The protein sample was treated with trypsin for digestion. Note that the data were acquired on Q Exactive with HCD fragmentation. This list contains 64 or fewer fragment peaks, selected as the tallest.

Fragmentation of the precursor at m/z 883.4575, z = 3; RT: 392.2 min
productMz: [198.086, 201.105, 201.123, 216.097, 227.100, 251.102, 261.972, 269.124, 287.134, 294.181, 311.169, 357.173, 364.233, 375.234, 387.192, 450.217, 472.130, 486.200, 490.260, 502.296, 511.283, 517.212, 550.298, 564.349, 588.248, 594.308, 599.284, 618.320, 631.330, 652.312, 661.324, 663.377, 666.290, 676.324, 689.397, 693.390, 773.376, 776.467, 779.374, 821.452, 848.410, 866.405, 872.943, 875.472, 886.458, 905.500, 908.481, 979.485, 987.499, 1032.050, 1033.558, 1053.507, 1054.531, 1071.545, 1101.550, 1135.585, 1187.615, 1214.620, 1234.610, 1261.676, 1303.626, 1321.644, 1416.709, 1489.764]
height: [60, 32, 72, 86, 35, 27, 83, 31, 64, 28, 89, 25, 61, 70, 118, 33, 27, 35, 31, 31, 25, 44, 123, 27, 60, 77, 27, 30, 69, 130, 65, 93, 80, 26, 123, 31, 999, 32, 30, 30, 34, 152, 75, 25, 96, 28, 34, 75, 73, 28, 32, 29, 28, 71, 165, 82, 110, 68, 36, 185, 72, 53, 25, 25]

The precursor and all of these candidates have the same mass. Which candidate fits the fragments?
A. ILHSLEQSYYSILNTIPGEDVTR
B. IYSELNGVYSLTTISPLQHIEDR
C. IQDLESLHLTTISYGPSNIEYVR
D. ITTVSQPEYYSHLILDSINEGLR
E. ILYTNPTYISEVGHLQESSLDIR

A
b and y ion matches: 17 for A, 0 for B, 1 for C, 1 for D and 0 for E.

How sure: 0.99
Peak identities:
198.086 int QS-H2O
201.123 int SL
216.097 int QS
251.102 int SY
364.233 b(3)
375.234 y(3)
387.192 y(7)(2+)
490.260 y(4)
564.349 b(5)
652.312 b(11)-H2O(2+)
661.324 b(11)(2+)
676.324 y(6)
693.390 b(6)
773.376 y(7)
821.452 b(7)
872.943 b(15)-H2O(2+)
886.458 y(8)
908.481 b(8)
987.499 y(9)
1071.545 b(9)
1101.550 y(10)
1234.610 b(10)
1303.626 b(11)-H2O
1321.644 b(11)
1416.709 b(12)-H2O
Probable co-eluting peptide: ANTAETVAC[+57.0215]LQDLPMQELLGAQFK, 3+, precursor 883.44. Ions: b(3) 287.134, y(2) 294.181, y(5) 550.298, y(6) 663.377, y(7) 776.467, y(8) 905.500, y(9) 1033.558, y(13) 1489.764